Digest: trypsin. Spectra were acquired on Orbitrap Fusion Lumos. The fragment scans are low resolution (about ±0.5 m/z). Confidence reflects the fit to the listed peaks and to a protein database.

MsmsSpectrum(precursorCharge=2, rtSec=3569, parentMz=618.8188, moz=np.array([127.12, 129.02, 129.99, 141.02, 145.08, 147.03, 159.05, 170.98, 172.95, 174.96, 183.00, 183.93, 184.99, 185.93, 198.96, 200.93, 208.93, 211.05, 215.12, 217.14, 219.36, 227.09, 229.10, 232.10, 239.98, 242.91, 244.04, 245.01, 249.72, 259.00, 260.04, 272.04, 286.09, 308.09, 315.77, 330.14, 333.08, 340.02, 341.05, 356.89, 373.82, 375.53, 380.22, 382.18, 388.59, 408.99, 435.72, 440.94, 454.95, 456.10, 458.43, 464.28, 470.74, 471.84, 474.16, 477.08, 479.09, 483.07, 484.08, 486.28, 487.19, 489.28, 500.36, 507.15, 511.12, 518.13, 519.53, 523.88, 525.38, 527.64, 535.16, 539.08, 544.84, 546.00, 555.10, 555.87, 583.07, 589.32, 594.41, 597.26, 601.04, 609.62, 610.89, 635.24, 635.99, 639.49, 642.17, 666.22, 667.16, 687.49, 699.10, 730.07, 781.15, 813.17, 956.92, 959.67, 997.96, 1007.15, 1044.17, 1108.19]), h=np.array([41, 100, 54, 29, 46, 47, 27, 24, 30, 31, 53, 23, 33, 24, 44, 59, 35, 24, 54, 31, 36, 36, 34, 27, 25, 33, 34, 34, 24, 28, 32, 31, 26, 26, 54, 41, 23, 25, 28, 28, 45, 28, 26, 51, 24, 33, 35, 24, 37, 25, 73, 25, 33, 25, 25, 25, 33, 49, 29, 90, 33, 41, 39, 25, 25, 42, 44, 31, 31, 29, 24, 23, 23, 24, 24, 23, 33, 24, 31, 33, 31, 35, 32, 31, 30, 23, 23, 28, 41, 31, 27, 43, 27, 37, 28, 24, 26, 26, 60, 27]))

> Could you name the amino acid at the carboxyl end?
That is lysine (K).

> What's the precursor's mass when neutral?
Subtract 1.00728 from the m/z and multiply the result by 2: 1235.623 Da.

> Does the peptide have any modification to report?
Yes, as follows: oxidation on M7.

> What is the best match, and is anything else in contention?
{"KSGSFPM(+15.99)PELK": "98%"}

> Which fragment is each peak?
147.03 is y1, 260.04 is y2, 486.28 is y4, 730.07 is y6, 507.15 is b5, 129.02 is y1-H2O, 609.62 is parent-H2O^2, 487.19 is y4 iso1